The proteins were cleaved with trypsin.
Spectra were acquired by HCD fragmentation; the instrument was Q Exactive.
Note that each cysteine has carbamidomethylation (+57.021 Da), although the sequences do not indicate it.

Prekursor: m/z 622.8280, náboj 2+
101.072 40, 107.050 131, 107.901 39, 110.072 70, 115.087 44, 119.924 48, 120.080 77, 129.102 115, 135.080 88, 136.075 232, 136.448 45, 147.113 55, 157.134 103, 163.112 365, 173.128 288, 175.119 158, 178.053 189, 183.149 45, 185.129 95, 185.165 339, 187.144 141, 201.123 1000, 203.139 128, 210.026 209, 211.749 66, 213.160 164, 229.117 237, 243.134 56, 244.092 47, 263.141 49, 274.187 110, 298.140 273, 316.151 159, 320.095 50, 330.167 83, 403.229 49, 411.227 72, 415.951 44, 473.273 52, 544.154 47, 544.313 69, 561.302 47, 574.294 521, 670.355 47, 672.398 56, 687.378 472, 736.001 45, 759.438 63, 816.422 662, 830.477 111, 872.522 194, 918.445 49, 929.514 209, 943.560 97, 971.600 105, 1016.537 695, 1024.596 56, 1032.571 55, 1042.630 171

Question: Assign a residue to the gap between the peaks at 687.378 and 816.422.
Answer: Gap: 129.044 | Match: glutamate (E) | Residue mass: 129.043

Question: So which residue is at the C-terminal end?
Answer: Arginine (R).

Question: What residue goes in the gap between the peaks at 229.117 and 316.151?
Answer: The step is 87.034; serine (S) has residue mass 87.032 and matches it.

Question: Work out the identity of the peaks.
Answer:
m/z 175.119: y1
m/z 274.187: y2
m/z 403.229: y3
m/z 574.294: y5
m/z 687.378: y6
m/z 816.422: y7
m/z 1016.537: y9
m/z 229.117: b2
m/z 316.151: b3
m/z 670.355: y6-NH3
m/z 298.140: b3-H2O
m/z 411.227: b4-H2O
m/z 201.123: a2
m/z 243.134: int(IE)
m/z 244.092: int(NE)
m/z 330.167: int(SIE)

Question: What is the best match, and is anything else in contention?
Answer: DISIELGNEVR
How sure: near certain, 99%